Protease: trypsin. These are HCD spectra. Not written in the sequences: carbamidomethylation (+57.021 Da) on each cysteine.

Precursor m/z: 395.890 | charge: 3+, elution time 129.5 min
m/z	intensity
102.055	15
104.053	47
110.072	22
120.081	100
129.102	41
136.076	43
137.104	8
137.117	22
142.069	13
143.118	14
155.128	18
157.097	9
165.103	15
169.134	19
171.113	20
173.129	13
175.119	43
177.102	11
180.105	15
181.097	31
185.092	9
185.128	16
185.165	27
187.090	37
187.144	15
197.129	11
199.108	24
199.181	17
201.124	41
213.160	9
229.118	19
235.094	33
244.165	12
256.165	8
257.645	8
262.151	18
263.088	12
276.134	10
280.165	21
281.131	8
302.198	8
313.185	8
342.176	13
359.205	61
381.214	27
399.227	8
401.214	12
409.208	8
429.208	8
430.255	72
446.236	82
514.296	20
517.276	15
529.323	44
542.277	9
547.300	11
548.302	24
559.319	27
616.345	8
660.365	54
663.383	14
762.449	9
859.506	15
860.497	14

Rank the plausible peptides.
1. VEPTVTISPSR - 90%

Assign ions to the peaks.
- immonium E, 102.055
- y1, 175.119
- y3 2+, 180.105
- a2, 201.124
- b2, 229.118
- y2, 262.151
- y5 2+, 280.165
- y3-NH3, 342.176
- y3, 359.205
- PTVT internal, 399.227
- b4-H2O, 409.208
- y4-NH3, 429.208
- y4, 446.236
- y5, 559.319
- y6, 660.365

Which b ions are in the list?
b2.

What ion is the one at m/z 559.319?
Ion y5 is the peak at m/z 559.319: the last 5 residues (ISPSR), charge 1+.